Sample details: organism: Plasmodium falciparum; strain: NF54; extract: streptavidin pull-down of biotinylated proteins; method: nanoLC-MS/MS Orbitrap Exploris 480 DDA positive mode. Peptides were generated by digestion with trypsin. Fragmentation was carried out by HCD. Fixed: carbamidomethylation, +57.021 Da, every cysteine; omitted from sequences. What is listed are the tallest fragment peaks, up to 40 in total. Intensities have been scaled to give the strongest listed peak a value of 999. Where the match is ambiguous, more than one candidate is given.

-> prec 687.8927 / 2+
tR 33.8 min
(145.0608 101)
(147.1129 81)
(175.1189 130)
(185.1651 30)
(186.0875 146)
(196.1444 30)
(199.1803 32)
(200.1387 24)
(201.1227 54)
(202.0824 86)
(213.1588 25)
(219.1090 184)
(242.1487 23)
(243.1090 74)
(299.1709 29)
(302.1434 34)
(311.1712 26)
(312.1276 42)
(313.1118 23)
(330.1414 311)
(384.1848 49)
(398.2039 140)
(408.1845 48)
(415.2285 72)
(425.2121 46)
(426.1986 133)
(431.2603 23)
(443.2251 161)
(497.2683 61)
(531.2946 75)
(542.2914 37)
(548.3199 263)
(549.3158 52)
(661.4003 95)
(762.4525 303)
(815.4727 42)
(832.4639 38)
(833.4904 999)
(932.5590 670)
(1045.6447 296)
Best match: SGGQLVATLPYIR
Probability correct: 99%
Mods: none
Mass error: +3.0 ppm
Matched intensity: 83%
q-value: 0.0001
Neutral mass: 1373.771 Da
Fragment matches: 833.4904: y7, 932.5590: y8, 330.1414: b4, 762.4525: y6, 1045.6447: y9, 548.3199: y4, 443.2251: b5, 186.0875: internal GQ, 426.1986: b5-NH3, 175.1189: y1, 145.0608: b2, 661.4003: y5, 202.0824: b3, 531.2946: y4-NH3, 243.1090: internal GGQ, 415.2285: a5, 425.2121: b5-H2O, 815.4727: y7-H2O, 312.1276: b4-H2O, 542.2914: b6, 185.1651: internal LV-CO, 299.1709: internal GQL, 213.1588: internal LV, 313.1118: b4-NH3, 242.1487: internal QL